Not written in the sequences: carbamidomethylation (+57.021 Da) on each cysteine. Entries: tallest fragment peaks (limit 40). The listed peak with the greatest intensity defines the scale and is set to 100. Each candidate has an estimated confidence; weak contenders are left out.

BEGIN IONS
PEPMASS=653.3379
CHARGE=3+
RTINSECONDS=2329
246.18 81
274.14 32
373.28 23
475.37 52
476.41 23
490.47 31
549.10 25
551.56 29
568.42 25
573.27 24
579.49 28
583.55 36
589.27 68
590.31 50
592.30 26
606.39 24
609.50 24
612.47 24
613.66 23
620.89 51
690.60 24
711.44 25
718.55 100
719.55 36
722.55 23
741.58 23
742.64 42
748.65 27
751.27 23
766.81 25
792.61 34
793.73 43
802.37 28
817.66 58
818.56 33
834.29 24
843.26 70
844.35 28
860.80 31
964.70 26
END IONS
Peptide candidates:
1. CLVEKGDVAFVKDQTVK with a sodium ion in place of a proton (+21.982 Da) (unlocalised) | high
Explained peaks:
ion	m/z
y2 or a2	246.18
b2	274.14
b3	373.28
y4	475.37
y4 iso1	476.41
y5-NH3	573.27
b11++	620.89
y6	718.55
y6 iso1	719.55
b13++	742.64
y14++	793.73
y7	817.66
y7 iso1	818.56
y15++	843.26
y8	964.70

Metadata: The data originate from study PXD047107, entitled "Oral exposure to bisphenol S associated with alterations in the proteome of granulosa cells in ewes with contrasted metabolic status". Sample: Ovis aries. Sample conditions: strain: Ile-de-France; material: granulosa cells from preovulatory follicles; fraction: gel band 1. Proteins were subjected to digestion with trypsin. The instrument was LTQ Orbitrap Velos. Low-resolution MS/MS; allow 0.5 m/z on fragment masses.